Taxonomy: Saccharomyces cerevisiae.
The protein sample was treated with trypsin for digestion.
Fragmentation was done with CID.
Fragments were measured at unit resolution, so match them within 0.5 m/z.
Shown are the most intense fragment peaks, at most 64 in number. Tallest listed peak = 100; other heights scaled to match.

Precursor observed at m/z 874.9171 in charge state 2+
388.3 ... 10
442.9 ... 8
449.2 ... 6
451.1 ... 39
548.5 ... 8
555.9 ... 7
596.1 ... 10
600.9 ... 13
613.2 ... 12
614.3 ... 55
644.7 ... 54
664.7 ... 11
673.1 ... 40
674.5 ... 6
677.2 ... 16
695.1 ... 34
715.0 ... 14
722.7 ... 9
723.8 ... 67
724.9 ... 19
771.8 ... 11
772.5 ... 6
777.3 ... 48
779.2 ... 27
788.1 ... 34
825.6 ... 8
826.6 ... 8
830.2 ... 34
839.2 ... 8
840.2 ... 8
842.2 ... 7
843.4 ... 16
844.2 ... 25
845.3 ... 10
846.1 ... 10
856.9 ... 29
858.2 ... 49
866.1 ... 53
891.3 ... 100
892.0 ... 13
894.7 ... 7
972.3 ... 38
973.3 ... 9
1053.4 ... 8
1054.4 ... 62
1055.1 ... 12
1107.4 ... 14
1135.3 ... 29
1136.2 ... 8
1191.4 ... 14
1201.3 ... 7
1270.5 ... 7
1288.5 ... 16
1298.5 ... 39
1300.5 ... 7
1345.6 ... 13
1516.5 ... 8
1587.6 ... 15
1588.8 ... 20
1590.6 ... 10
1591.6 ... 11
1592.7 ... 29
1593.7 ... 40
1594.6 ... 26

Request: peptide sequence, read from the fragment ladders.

Precursor m/z 874.9171, charge 2+, neutral mass 1747.820 Da.

y series, C-terminal residue first, counted from water plus a proton (19.018):
y1 451.1: +432.1 = K(+304.21)
y2 614.3: +163.2 = Y
y3 777.3: +163.0 = Y
y4 891.3: +114.0 = N
y5 1054.4: +163.1 = Y
y6 1191.4: +137.0 = H
y7 1288.5: +97.1 = P
y8 1345.6: +57.1 = G
From the last y ion to the whole peptide (MH+): 403.2 = an unread stretch

The b ladder begins at 1.007 (a proton) and is read from the N-terminus:
b? 695.1: +694.1 = an unread stretch
b? 858.2: +163.1 = Y
b? 972.3: +114.1 = N
b? 1135.3: +163.0 = Y
b? 1298.5: +163.2 = Y
Gap from the last b ion to MH+ - H2O: 432.3 = K(+304.21)

So far the sequence reads <gap 403.2>GPHYNYYK[iTRAQ8plex], with masses in place of the unread parts.

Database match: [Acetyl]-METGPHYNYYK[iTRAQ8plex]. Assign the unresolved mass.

Gap 403.2 -> [Acetyl]-MET (403.141)
The whole peptide comes to 1747.818 Da, against 1747.820 measured.

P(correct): 99%
Assignments: 451.1: y1, 614.3: y2, 777.3: y3, 891.3: y4, 1054.4: y5, 1191.4: y6, 1288.5: y7, 644.7: y7 2+, 1345.6: y8, 673.1: y8 2+, 723.8: y9 2+, 788.1: y10 2+, 695.1: b6, 858.2: b7, 972.3: b8, 1135.3: b9, 1298.5: b10, 779.2: y10-H2O 2+, 442.9: b4-H2O, 677.2: b6-H2O, 840.2: b7-H2O, 596.1: y6 2+ or y2-H2O, 866.1: precursor-H2O 2+, 973.3: b8 isotope, 1136.2: b9 isotope